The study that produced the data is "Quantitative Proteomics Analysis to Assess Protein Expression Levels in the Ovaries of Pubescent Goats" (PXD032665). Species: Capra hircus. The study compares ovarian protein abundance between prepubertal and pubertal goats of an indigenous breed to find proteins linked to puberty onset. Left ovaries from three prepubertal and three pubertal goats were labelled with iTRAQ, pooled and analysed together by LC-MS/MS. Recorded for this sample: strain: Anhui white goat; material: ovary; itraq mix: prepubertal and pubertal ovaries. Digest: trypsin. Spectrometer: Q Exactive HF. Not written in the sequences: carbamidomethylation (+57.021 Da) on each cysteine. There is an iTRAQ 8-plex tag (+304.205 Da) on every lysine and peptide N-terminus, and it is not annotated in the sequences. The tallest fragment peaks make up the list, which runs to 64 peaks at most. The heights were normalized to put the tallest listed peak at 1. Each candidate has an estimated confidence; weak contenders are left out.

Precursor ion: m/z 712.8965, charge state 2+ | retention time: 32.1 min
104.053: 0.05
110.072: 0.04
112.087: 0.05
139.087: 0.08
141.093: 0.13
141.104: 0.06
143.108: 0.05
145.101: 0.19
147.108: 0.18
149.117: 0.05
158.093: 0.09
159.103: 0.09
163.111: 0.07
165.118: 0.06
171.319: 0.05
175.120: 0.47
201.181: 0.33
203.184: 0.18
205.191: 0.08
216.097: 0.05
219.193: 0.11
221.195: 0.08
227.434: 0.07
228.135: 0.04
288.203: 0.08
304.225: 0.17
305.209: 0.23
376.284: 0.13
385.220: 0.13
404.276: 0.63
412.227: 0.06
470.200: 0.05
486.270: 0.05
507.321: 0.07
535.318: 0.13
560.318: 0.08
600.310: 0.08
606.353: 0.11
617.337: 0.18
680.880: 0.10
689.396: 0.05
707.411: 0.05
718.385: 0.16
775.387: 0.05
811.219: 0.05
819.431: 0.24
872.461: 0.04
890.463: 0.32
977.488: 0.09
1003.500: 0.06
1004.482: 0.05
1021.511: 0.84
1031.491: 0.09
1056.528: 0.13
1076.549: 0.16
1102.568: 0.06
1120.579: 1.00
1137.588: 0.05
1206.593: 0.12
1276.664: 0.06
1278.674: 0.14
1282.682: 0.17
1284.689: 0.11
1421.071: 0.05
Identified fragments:
104.053: imm(M)
112.087: imm(R-NH3)
158.093: y1-NH3
175.120: y1
216.097: int(TN)
228.135: int(NL)
288.203: y2
376.284: a1
385.220: y3-NH3
404.276: b1
486.270: y4-NH3
507.321: a2
535.318: b2
560.318: y5
600.310: y6-NH3
606.353: b3
617.337: y6
689.396: b4-H2O
707.411: b4
718.385: y7
819.431: y8
872.461: y9-H2O
890.463: y9
1003.500: y10-H2O
1004.482: y10-NH3
1021.511: y10
1120.579: b9-NH3
1137.588: b9
Assignment: VMATTGGTNLR (99%)
Molecular formula: C52[13C]7H105N18[15N]O19S | Calculated mass: 1423.7760 Da | Error: +1.7 ppm | Intensity explained: 58% | Backbone bonds with an ion: 8 of 10 | Source protein: Probable ATP-dependent RNA helicase DDX6 (DDX6, A0A452G600) | Organism: Capra hircus | Precursor neutral mass: 1423.778 Da | Stretches of unproven order: G7-N9